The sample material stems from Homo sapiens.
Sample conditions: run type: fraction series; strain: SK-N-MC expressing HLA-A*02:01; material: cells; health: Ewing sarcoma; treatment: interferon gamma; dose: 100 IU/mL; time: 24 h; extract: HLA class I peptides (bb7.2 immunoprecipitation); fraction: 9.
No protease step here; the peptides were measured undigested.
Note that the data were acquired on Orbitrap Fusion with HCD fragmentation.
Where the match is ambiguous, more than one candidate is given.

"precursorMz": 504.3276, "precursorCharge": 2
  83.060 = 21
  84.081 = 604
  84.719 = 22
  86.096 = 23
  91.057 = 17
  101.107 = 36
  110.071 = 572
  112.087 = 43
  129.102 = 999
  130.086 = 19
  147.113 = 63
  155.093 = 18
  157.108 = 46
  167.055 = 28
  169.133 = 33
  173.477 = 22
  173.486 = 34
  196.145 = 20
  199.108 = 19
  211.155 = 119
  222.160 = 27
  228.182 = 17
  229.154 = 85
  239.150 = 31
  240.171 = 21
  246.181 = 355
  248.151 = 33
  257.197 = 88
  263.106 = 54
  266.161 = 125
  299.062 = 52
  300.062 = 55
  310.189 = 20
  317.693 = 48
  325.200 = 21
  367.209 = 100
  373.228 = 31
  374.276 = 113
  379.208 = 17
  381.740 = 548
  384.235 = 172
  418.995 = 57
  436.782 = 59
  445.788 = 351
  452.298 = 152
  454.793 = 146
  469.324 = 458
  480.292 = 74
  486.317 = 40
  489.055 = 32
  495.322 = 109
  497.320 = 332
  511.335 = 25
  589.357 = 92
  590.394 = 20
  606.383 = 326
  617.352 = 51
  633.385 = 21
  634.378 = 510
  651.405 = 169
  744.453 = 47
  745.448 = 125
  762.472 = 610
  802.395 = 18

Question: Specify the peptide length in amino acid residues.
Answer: 9 residues in total.

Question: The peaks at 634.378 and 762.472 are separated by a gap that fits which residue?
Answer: The interval measures 128.094 and matches lysine (K), residue mass 128.095.

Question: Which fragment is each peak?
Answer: 246.181 (y2 +KV), 374.276 (y3 +K), 511.335 (y4 +H), 384.235 (b4), 497.320 (b5 +I), 634.378 (b6 +H), 317.693 (b6 2+), 762.472 (b7 +K), 381.740 (b7 2+), 445.788 (b8 2+ +K), 229.154 (y2-NH3), 239.150 (b2-NH3), 310.189 (b3-NH3), 367.209 (b4-NH3), 480.292 (b5-NH3), 617.352 (b6-NH3), 745.448 (b7-NH3), 373.228 (b7-NH3 2+), 436.782 (b8-H2O 2+), 228.182 (a2), 469.324 (a5), 606.383 (a6), 495.322 (p-H2O 2+), 257.197 (internal KK), 266.161 (internal HK), 379.208 (internal AGIH), 84.081 (imm(K-NH3)), 86.096 (imm(L/I)), 101.107 (imm(K)), 110.071 (imm(H)), 112.087 (imm(R-NH3))

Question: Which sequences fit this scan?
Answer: RVAGIHKKV
Match probability: 0.99

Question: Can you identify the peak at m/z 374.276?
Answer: m/z 374.276 corresponds to y3, i.e. the last 3 residues (KKV), charge 1+.